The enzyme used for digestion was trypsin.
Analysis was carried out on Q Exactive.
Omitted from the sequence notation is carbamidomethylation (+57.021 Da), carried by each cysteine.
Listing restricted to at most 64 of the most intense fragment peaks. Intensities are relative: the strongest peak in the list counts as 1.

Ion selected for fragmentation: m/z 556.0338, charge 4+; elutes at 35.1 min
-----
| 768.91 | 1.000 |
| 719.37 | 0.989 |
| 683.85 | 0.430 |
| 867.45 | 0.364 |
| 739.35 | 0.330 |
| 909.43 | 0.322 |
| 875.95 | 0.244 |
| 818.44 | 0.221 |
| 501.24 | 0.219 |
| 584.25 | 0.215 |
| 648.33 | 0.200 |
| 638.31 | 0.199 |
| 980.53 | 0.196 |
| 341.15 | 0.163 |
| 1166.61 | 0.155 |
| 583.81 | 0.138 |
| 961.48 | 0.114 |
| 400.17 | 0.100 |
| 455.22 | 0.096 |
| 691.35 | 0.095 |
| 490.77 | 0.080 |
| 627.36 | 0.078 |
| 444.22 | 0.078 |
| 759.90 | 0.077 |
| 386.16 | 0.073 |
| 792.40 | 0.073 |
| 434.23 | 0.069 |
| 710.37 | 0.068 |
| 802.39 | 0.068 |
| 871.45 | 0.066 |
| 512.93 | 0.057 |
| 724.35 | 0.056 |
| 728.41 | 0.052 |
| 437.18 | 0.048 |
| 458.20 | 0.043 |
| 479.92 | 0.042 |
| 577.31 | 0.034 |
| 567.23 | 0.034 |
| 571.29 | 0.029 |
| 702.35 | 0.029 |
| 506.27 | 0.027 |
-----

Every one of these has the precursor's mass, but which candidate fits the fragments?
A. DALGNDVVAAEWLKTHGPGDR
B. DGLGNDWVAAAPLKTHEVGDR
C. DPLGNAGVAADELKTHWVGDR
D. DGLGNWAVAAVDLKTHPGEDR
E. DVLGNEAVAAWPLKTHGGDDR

A

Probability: 99%
Identified fragments: y4 = 444.22, y5 = 501.24, y6 = 638.31, y7 = 739.35, y8 = 867.45, y8^2+ = 434.23, y9 = 980.53, y9^2+ = 490.77, y10 = 1166.61, y10^2+ = 583.81, y11^2+ = 648.33, y12^2+ = 683.85, y13^2+ = 719.37, y13^3+ = 479.92, y14^2+ = 768.91, y14^3+ = 512.93, y15^2+ = 818.44, y16^2+ = 875.95, y18^2+ = 961.48, b15^2+ = 792.40, y13-18^2+ = 710.37, y14-18^2+ = 759.90, b10-17 = 909.43